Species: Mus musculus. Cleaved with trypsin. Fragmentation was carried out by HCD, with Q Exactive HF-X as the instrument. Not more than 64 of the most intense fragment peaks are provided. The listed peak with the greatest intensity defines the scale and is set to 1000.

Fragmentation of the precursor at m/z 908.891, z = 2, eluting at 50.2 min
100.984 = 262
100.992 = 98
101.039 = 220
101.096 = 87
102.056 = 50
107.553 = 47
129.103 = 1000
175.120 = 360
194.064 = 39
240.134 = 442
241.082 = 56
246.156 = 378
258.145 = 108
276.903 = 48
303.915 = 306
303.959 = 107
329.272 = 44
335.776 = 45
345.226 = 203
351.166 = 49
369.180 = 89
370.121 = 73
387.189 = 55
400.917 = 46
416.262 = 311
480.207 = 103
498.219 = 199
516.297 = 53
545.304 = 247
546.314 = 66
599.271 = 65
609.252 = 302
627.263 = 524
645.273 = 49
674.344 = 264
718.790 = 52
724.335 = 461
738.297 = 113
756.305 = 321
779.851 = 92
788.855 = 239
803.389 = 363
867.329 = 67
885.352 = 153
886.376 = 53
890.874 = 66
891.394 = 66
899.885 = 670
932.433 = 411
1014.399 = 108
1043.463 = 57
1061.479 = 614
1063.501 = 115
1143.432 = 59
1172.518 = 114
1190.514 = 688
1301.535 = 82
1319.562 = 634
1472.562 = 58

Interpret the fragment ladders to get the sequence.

From precursor m/z 908.891 and charge 2+, the neutral mass comes to 1815.767 Da.

y series, C-terminal residue first, counted from water plus a proton (19.018):
y1 175.120: +156.102 = R
y2 246.156: +71.036 = A
y3 345.226: +99.070 = V
y4 416.262: +71.036 = A
y5 545.304: +129.042 = E
y6 674.344: +129.040 = E
y7 803.389: +129.045 = E
y8 932.433: +129.044 = E
y9 1061.479: +129.046 = E
y10 1190.514: +129.035 = E
y11 1319.562: +129.048 = E
Last y -> MH+ (whole peptide): 497.21 = a gap of unknown composition

b series from the N-terminal end, starting value H+ (1.007):
b ion 241.082: +240.075 = a gap of unknown composition
b ion 370.121: +129.039 = E
b ion 498.219: +128.098 = K
b ion 627.263: +129.044 = E
b ion 756.305: +129.042 = E
b ion 885.352: +129.047 = E
b ion 1014.399: +129.047 = E
b ion 1143.432: +129.033 = E
b ion 1472.562: +329.130 = a gap of unknown composition
Going from the last b ion to the whole peptide (MH+ minus water): 326.20 = a gap of unknown composition

Sequence with mass gaps: (240.075 Da)EKEEEEEEEAVAR.

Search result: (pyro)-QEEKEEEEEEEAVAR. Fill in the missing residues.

240.075 Da is (pyro)-QE, whose residues add up to 240.075.
Total: 1815.765 Da calculated, 1815.767 Da from the precursor.

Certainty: confident
Fragment annotation: 102.06 = imm E; 175.12 = y1; 240.13 = EK-H2O internal; 241.08 = b2; 246.16 = y2; 258.15 = EK internal; 345.23 = y3; 369.18 = EEK-H2O internal; 370.12 = b3; 387.19 = EEK internal; 416.26 = y4; 480.21 = b4-H2O; 498.22 = b4; 545.30 = y5; 599.27 = a5; 609.25 = b5-H2O; 627.26 = b5; 674.34 = y6; 724.34 = y12²⁺; 738.30 = b6-H2O; 756.31 = b6; 779.85 = y13-H2O²⁺; 788.86 = y13²⁺; 803.39 = y7; 867.33 = b7-H2O; 885.35 = b7; 899.89 = prec-H2O²⁺; 932.43 = y8; 1014.40 = b8; 1043.46 = y9-H2O; 1061.48 = y9; 1143.43 = b9; 1172.52 = y10-H2O; 1190.51 = y10; 1301.54 = y11-H2O; 1319.56 = y11; 1472.56 = b12